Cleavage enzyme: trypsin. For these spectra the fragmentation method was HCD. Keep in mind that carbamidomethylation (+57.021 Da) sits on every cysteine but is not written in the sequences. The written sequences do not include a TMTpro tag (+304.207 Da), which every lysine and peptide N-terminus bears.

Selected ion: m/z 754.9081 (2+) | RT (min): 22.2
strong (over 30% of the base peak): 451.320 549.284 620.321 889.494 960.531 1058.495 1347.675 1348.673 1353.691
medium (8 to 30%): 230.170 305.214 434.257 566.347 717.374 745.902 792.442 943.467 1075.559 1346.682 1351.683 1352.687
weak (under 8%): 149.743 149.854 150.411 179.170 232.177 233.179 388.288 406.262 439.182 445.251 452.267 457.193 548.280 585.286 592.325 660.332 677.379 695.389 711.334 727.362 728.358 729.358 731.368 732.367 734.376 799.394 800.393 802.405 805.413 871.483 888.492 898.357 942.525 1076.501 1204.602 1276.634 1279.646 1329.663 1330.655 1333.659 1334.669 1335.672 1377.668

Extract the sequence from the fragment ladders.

A precursor at m/z 754.9081 with charge 2+ means a neutral mass of 1507.802 Da.

y ladder, read from the C-terminal end, beginning with water plus a proton (19.018):
y1 451.320: +432.302 = K(+304.21)
y2 566.347: +115.027 = D
y3 695.389: +129.042 = E
y4 792.442: +97.053 = P
y5 889.494: +97.052 = P
y6 960.531: +71.037 = A
y7 1075.559: +115.028 = D
Gap between the last y ion and the whole peptide (MH+): 433.25 = E with the terminal +304.21

Beginning at a proton (1.007), read the b ions from the N-terminus:
b1 434.257: +433.250 = E with the terminal +304.21
b2 549.284: +115.027 = D
b3 620.321: +71.037 = A
b4 717.374: +97.053 = P
b6 943.467: +226.093 = perhaps E + P (order unknown)
b7 1058.495: +115.028 = D
Delta mass, final b ion to full peptide (MH+ minus water): 432.30 = K(+304.21)

Assigned peptide EDAPPEDK, theoretical mass 1507.802 Da.

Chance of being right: 0.99
Fragment ions:
889.494,y5+
549.284,b2+
620.321,b3+
960.531,y6+
451.320,y1+
1058.495,b7+
792.442,y4+
434.257,b1+
566.347,y2+
1075.559,y7+
745.902,prec-H2O++
717.374,b4+
943.467,b6+
305.214,whole tag
445.251,y5++
592.325,a3+
439.182,internal PPED
406.262,a1+
695.389,y3+
871.483,y5-H2O+
942.525,y6-H2O+
677.379,y3-H2O+